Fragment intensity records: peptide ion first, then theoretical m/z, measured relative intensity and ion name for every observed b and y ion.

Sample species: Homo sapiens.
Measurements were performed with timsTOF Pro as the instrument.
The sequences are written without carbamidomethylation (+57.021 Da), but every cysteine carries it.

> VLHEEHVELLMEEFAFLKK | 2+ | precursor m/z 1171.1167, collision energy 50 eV
350.219 ... 70 = b3 | 388.292 ... 41 = y3 | 479.261 ... 68 = b4 | 535.360 ... 70 = y4 | 606.397 ... 38 = y5 | 608.304 ... 100 = b5
745.363 ... 32 = b6 | 753.466 ... 48 = y6 | 844.431 ... 56 = b7 | 973.474 ... 76 = b8 | 1011.551 ... 68 = y8 | 1086.558 ... 37 = b9
1199.642 ... 59 = b10 | 1255.676 ... 77 = y10 | 1497.802 ... 77 = y12

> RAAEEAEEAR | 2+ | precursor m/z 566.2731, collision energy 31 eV
246.156 ... 19 = y2 | 375.199 ... 68 = y3 | 428.225 ... 86 = b4 | 557.268 ... 68 = b5 | 575.278 ... 51 = y5 | 628.305 ... 63 = b6
704.321 ... 100 = y6 | 757.348 ... 69 = b7 | 833.364 ... 51 = y7 | 886.390 ... 47 = b8 | 904.401 ... 37 = y8 | 975.438 ... 37 = y9

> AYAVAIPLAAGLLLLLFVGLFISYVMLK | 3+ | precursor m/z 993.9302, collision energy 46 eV
235.108 ... 66 = b2 | 260.197 ... 24 = y2 | 306.145 ... 94 = b3 | 391.237 ... 43 = y3 | 405.213 ... 100 = b4 | 476.250 ... 91 = b5
490.306 ... 59 = y4 | 589.334 ... 92 = b6 | 653.369 ... 11 = y5 | 686.387 ... 26 = b7 | 740.401 ... 85 = y6 | 765.444 ... 44 = y13++
799.471 ... 24 = b8 | 853.485 ... 14 = y7 | 870.508 ... 34 = b9 | 941.545 ... 58 = b10 | 998.567 ... 36 = b11 | 1000.554 ... 81 = y8
1111.651 ... 12 = b12 | 1113.638 ... 52 = y9 | 1170.659 ... 60 = y10 | 1196.228 ... 62 = y22++ | 1269.728 ... 11 = y11 | 1337.819 ... 76 = b14
1416.796 ... 24 = y12

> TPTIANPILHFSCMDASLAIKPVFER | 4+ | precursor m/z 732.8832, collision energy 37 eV
300.155 ... 62 = b3 | 304.162 ... 39 = y2 | 388.227 ... 48 = y6++ | 413.239 ... 29 = b4 | 451.230 ... 30 = y3 | 480.287 ... 26 = y8++
484.277 ... 42 = b5 | 529.803 ... 28 = b10++ | 550.298 ... 35 = y4 | 580.345 ... 57 = y10++ | 598.320 ... 52 = b6 | 603.338 ... 57 = b11++
615.864 ... 37 = y11++ | 646.854 ... 20 = b12++ | 647.351 ... 100 = y5 | 673.377 ... 75 = y12++ | 726.869 ... 39 = b13++ | 738.898 ... 39 = y13++
775.446 ... 44 = y6 | 792.389 ... 68 = b14++ | 808.456 ... 52 = b8 | 818.913 ... 17 = y14++ | 849.903 ... 36 = b15++ | 862.429 ... 94 = y15++
885.421 ... 70 = b16++ | 888.530 ... 38 = y7 | 921.540 ... 37 = b9 | 959.567 ... 8 = y8 | 1004.493 ... 40 = y17++ | 1058.599 ... 44 = b10
1061.035 ... 33 = y18++ | 1072.651 ... 17 = y9 | 1077.540 ... 8 = b20++ | 1117.577 ... 27 = y19++ | 1141.587 ... 37 = b21++ | 1166.103 ... 9 = y20++
1205.668 ... 30 = b11 | 1258.643 ... 21 = y22++ | 1345.747 ... 29 = y12

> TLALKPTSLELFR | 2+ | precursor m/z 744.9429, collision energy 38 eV
215.139 ... 69 = b2 | 286.176 ... 51 = b3 | 322.187 ... 17 = y2 | 399.260 ... 27 = b4 | 435.271 ... 19 = y3 | 527.355 ... 14 = b5
564.314 ... 9 = y4 | 624.408 ... 8 = b6 | 677.398 ... 9 = y5 | 764.430 ... 16 = y6 | 865.478 ... 13 = y7 | 962.531 ... 100 = y8
1054.614 ... 12 = b10 | 1090.625 ... 12 = y9 | 1203.710 ... 24 = y10 | 1274.747 ... 18 = y11

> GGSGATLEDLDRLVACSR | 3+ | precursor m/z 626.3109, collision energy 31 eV
353.189 ... 47 = y6++ | 431.240 ... 67 = y7++ | 488.753 ... 54 = y8++ | 586.781 ... 49 = b12++ | 592.287 ... 78 = y5 | 643.323 ... 34 = b13++
705.371 ... 100 = y6 | 728.376 ... 21 = b15++ | 774.396 ... 37 = y13++ | 910.452 ... 92 = y17++ | 1016.453 ... 60 = b11

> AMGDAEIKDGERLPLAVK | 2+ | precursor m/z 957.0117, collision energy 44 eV
246.181 ... 16 = y2 | 317.218 ... 16 = y3 | 375.133 ... 64 = b4 | 446.170 ... 100 = b5 | 575.213 ... 42 = b6 | 688.297 ... 12 = b7
796.540 ... 48 = y7 | 931.419 ... 28 = b9 | 982.604 ... 39 = y9 | 1097.631 ... 52 = y10

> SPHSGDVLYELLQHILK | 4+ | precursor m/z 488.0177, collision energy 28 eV
260.197 ... 39 = y2 | 322.151 ... 76 = b3 | 373.281 ... 35 = y3 | 409.183 ... 60 = b4 | 432.787 ... 72 = y7++ | 466.204 ... 10 = b5
497.308 ... 100 = y8++ | 510.340 ... 85 = y4 | 578.840 ... 41 = y9++ | 581.231 ... 67 = b6 | 635.382 ... 60 = y10++ | 638.398 ... 83 = y5
656.333 ... 55 = b12++ | 680.300 ... 69 = b7 | 751.482 ... 49 = y6 | 793.384 ... 38 = b8 | 814.456 ... 40 = y14++ | 864.567 ... 73 = y7
956.447 ... 23 = b9 | 993.609 ... 9 = y8

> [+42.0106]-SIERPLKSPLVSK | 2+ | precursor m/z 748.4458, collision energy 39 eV
234.145 ... 35 = y2 | 333.213 ... 35 = y3 | 446.297 ... 29 = y4 | 543.350 ... 100 = y5 | 625.330 ... 27 = b5 | 630.382 ... 46 = y6
866.509 ... 34 = b7 | 953.541 ... 10 = b8 | 1050.594 ... 35 = b9 | 1163.678 ... 51 = b10

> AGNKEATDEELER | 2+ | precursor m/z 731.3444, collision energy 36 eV
500.246 ... 16 = b5 | 571.283 ... 88 = b6 | 675.331 ... 33 = y5 | 790.358 ... 85 = y6 | 891.405 ... 100 = y7 | 962.443 ... 57 = y8

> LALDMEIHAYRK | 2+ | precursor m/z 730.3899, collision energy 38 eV
413.239 ... 63 = b4 | 466.277 ... 76 = y3 | 537.314 ... 74 = y4 | 544.280 ... 11 = b5 | 673.323 ... 67 = b6 | 674.373 ... 100 = y5
787.457 ... 27 = y6 | 916.500 ... 27 = y7 | 923.466 ... 11 = b8 | 1047.540 ... 44 = y8 | 1162.567 ... 54 = y9

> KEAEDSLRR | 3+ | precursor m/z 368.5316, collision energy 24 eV
258.145 ... 56 = b2 | 266.172 ... 83 = y4++ | 323.685 ... 79 = y5++ | 331.220 ... 55 = y2 | 388.206 ... 42 = y6++ | 423.725 ... 100 = y7++
488.246 ... 21 = y8++ | 531.336 ... 11 = y4 | 646.363 ... 61 = y5 | 773.368 ... 25 = b7 | 775.406 ... 45 = y6 | 846.443 ... 26 = y7

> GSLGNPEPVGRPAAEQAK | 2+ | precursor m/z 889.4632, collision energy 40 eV
218.150 ... 77 = y2 | 429.209 ... 49 = b5 | 526.262 ... 46 = b6 | 655.305 ... 29 = b7 | 714.378 ... 28 = y7 | 851.426 ... 25 = b9
870.479 ... 72 = y8 | 908.447 ... 11 = b10 | 927.501 ... 100 = y9 | 1123.622 ... 55 = y11 | 1303.675 ... 12 = b14

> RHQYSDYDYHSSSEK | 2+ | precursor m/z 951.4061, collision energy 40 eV
294.167 ... 28 = b2 | 450.219 ... 28 = y4 | 537.251 ... 5 = y5 | 672.321 ... 24 = b5 | 674.310 ... 5 = y6 | 787.348 ... 10 = b6
837.374 ... 36 = y7 | 950.411 ... 13 = b7 | 952.401 ... 100 = y8 | 1065.438 ... 5 = b8 | 1115.464 ... 15 = y9